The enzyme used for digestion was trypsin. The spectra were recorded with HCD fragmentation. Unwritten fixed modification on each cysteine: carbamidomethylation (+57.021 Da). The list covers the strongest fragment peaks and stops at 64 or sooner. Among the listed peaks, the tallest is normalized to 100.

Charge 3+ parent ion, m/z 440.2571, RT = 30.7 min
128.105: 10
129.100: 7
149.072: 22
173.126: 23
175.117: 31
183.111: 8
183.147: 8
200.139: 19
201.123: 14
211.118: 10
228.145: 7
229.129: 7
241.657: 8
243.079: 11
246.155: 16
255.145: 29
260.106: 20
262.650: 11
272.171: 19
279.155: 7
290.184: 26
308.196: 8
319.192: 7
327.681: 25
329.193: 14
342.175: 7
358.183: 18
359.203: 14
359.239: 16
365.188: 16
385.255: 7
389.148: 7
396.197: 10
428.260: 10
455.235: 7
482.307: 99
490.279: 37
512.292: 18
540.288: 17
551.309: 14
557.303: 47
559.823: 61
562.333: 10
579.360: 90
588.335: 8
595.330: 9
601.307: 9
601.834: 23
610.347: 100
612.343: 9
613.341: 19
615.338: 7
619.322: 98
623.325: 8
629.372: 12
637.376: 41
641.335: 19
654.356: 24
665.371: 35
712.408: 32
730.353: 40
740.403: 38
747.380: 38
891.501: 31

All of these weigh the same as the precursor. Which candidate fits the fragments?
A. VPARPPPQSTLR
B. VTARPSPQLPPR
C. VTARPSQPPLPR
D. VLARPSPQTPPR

C
Counting the matched b and y ions gives 2 for A, 10 for B, 14 for C and 3 for D.

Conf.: high
Matched peaks: a2 173.13; y1 175.12; b2-H2O 183.11; b2 201.12; internal AR 228.15; y4^2 241.66; y2-NH3 255.15; y2 272.17; y5^2 290.18; internal PPL 308.20; internal TAR 329.19; y3 385.26; b4 428.26; y4 482.31; y10-NH3^2 551.31; y10^2 559.82; y5-NH3 562.33; y5 579.36; y11-NH3^2 601.83; y11^2 610.35; b6 612.34; a7 712.41; b7 740.40; y8 891.50